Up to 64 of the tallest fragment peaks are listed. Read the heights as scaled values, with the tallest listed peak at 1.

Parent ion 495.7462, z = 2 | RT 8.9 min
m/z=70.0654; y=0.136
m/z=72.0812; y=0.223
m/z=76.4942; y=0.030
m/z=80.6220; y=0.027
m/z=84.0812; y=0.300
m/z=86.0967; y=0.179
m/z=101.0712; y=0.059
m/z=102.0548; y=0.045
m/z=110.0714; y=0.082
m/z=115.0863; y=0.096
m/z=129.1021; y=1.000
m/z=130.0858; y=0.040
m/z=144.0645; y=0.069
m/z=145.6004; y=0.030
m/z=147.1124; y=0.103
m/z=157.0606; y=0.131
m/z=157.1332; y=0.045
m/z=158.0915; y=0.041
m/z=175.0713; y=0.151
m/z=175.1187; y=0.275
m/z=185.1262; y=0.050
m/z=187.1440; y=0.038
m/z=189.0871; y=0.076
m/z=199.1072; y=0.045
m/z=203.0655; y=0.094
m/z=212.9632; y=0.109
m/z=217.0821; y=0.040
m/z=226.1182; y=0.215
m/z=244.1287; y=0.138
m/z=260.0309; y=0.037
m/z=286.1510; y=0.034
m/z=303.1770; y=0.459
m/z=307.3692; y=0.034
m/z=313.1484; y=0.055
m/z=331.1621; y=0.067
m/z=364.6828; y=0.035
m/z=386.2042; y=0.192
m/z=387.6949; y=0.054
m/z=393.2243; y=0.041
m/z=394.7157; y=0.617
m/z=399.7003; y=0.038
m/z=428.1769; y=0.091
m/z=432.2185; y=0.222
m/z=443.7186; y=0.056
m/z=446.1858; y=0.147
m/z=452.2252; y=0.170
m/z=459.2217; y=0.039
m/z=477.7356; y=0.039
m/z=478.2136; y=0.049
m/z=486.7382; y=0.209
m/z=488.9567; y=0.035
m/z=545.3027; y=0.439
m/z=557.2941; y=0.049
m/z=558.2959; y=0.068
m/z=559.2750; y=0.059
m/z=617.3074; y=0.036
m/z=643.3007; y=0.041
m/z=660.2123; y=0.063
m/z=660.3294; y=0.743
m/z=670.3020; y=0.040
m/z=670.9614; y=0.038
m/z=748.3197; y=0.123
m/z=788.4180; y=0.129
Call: SDKDLEQR (99%)
Modified residues: none
Protein match: V-type proton ATPase subunit D (ATP6V1D, P39942)
Precursor neutral mass: 989.478 Da
Stretches of unproven order: none
Ion assignments: 84.0812: imm(K-17) | 86.0967: imm(L/I) | 101.0712: imm(Q) | 102.0548: imm(E) | 158.0915: y1-17 | 175.0713: a2 | 175.1187: y1 | 203.0655: b2 | 244.1287: internal DK | 286.1510: y2-17 | 303.1770: y2 | 313.1484: b3-18 | 331.1621: b3 | 386.2042: y6-17^2+ | 394.7157: y6^2+ | 428.1769: b4-18 | 432.2185: y3 | 443.7186: y7-17^2+ | 446.1858: b4 | 452.2252: y7^2+ | 486.7382: prec-18^2+ | 545.3027: y4 | 559.2750: b5 | 643.3007: y5-17 | 660.3294: y5 | 670.3020: b6-18 | 788.4180: y6

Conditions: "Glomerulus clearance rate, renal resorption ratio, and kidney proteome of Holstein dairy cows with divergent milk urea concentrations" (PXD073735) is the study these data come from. The sample was prepared from Bos taurus. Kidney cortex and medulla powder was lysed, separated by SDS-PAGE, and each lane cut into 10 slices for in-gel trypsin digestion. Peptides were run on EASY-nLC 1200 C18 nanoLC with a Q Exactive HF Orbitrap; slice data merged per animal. Recorded for this sample: strain: German Holstein; material: kidney cortex and medulla; medium: total mixed ration, 15% crude protein. Enzymatic digestion was performed using trypsin. The peptides were measured on Q Exactive HF.